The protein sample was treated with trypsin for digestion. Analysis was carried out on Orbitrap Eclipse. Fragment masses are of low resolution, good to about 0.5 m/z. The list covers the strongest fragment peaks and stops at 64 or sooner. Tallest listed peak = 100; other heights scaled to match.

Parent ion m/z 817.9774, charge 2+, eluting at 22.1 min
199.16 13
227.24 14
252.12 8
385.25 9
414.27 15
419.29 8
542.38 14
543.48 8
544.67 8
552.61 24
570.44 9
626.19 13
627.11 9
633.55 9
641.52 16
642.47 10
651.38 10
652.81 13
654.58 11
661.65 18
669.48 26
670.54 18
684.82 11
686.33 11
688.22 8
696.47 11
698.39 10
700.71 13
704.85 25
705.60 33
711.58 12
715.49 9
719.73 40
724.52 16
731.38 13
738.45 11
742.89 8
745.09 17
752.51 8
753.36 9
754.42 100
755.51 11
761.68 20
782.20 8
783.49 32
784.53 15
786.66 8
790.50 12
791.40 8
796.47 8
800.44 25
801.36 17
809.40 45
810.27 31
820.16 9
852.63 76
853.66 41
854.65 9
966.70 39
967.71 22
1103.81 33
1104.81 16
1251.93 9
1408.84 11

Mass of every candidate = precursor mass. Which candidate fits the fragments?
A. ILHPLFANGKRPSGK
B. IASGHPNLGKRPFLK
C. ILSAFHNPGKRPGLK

Choice C, ILSAFHNPGKRPGLK.

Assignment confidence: almost certain, 99%
Matched peaks: 852.63 = y8 | 809.40 = prec-H2O++ | 853.66 = y8 isotope | 966.70 = y9 | 1103.81 = y10 | 783.49 = b7 | 669.48 = b6 | 552.61 = y10++ | 967.71 = y9 isotope | 761.68 = y14++ | 661.65 = y12++ | 745.09 = b14++ | 1104.81 = y10 isotope | 641.52 = a6 | 784.53 = b7 isotope | 414.27 = y4 | 227.24 = b2 | 626.19 = y11++ | 1408.84 = y13 | 651.38 = b6-H2O | 385.25 = b4 | 570.44 = y5 | 752.51 = y14-H2O++